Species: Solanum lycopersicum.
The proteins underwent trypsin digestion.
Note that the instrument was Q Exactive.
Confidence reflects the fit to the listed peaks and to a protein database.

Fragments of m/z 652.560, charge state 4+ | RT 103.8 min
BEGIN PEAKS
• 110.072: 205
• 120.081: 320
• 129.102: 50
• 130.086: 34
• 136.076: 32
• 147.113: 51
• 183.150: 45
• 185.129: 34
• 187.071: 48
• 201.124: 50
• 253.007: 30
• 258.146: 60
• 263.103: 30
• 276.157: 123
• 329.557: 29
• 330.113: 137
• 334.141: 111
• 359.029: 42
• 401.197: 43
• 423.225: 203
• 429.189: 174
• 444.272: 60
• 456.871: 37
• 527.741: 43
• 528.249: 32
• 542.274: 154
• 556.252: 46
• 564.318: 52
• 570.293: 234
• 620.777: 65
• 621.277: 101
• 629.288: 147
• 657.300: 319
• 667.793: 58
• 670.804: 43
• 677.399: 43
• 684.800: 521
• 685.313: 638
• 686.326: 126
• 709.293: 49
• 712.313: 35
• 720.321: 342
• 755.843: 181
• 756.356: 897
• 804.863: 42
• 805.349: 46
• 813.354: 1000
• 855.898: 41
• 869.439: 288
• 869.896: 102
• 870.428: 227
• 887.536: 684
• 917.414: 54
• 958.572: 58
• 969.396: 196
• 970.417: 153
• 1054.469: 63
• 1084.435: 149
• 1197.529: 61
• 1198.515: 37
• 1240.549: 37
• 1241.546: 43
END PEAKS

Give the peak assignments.
147.11	y1 +K
276.16	y2 +E
423.23	y3 +F
570.29	y4 +F
685.31	y5 +D
756.36	y6 +A
869.44	y7 +L
429.19	b4
542.27	b5 +I
657.30	b6 +D
917.41	b8 +PY
1054.47	b9 +H
527.74	b9^2
556.25	b10^2 +G
1240.55	b11 +E
620.78	b11^2
684.80	b12^2 +Q
456.87	b12^3
720.32	b13^2 +A
755.84	b14^2 +A
813.35	b15^2 +D
869.90	b16^2 +L
129.10	y1-H2O
130.09	y1-NH3
258.15	y2-H2O
185.13	internal LA
187.07	internal GE
263.10	internal DF
334.14	internal ADF
110.07	imm H
120.08	imm F
136.08	imm Y
1241.55	b11 iso1

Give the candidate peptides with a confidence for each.
SGFHIDPYHGEQAADLLADFFEK
Assignment confidence: secure

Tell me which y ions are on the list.
y1, y2, y3, y4, y5, y6 and y7.

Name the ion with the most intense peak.
m/z 813.354 is assigned as b15^2, that is, the first 15 residues (SGFHIDPYHGEQAAD), charge 2+.

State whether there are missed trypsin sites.
No.

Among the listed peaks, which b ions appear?
b4, b5, b6, b8, b9, b10, b11, b12, b13, b14, b15 and b16.